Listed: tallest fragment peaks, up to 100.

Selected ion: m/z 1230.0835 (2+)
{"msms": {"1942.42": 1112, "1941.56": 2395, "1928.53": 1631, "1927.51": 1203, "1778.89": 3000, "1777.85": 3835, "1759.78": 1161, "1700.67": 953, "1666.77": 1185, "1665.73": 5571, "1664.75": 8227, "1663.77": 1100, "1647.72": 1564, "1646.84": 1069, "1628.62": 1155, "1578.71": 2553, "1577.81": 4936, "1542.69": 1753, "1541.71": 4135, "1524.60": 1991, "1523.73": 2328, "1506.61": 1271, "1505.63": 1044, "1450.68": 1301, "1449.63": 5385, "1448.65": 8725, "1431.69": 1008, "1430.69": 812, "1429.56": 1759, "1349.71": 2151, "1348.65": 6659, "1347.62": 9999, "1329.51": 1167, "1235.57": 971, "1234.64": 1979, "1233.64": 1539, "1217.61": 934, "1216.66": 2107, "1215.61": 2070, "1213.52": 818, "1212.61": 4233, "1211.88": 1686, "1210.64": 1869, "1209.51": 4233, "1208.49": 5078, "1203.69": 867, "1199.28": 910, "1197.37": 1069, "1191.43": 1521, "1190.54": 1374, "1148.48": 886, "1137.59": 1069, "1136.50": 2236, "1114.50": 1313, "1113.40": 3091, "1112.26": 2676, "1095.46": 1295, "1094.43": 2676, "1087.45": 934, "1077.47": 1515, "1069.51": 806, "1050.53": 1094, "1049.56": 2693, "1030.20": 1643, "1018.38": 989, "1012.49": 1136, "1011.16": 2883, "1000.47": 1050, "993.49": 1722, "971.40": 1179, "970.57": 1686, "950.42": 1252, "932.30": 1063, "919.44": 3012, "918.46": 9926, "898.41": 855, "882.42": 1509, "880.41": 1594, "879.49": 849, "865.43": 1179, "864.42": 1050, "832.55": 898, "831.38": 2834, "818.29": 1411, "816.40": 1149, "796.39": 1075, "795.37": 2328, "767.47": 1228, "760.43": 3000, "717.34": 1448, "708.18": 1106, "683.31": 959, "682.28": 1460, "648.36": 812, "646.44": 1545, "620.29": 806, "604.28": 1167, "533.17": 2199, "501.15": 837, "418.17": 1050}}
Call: FEEIYLSETNPSMSANLDTAVK
Confidence: 99%
PTMs: none; Mass error: -2.0 ppm; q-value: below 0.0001; Observed mass: 2458.152 Da; Order taken from the database: F1-Y5, T19-K22
Peak labels: {"418.17": "y4", "533.17": "y5", "646.44": "y6", "760.43": "y7", "831.38": "y8", "918.46": "y9", "1049.56": "y10", "1136.50": "y11", "1233.64": "y12", "1347.62": "y13", "1448.65": "y14", "1577.81": "y15", "1664.75": "y16", "1777.85": "y17", "682.28": "b5", "795.37": "b6", "882.42": "b7", "1541.71": "b13", "1628.62": "b14", "1215.61": "y12-H2O", "1431.69": "y14-NH3", "1647.72": "y16-NH3", "1759.78": "y17-H2O", "501.15": "b4-H2O", "864.42": "b7-H2O", "993.49": "b8-H2O", "1094.43": "b9-H2O", "1208.49": "b10-H2O", "1523.73": "b13-H2O", "767.47": "a6", "796.39": "b6 isotope", "832.55": "y8 isotope", "919.44": "y9 isotope", "1050.53": "y10 isotope", "1095.46": "b9-H2O isotope", "1137.59": "y11 isotope", "1209.51": "b10-H2O isotope", "1348.65": "y13 isotope", "1449.63": "y14 isotope", "1542.69": "b13 isotope", "1578.71": "y15 isotope", "1665.73": "y16 isotope", "1778.89": "y17 isotope"}

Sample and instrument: The sample was sourced from Magallana gigas. Sample details: material: gill mitochondria; extract: phosphoprotein-enriched mitochondrial proteins. Enzyme: trypsin. The fragment scans are low resolution (about ±0.5 m/z).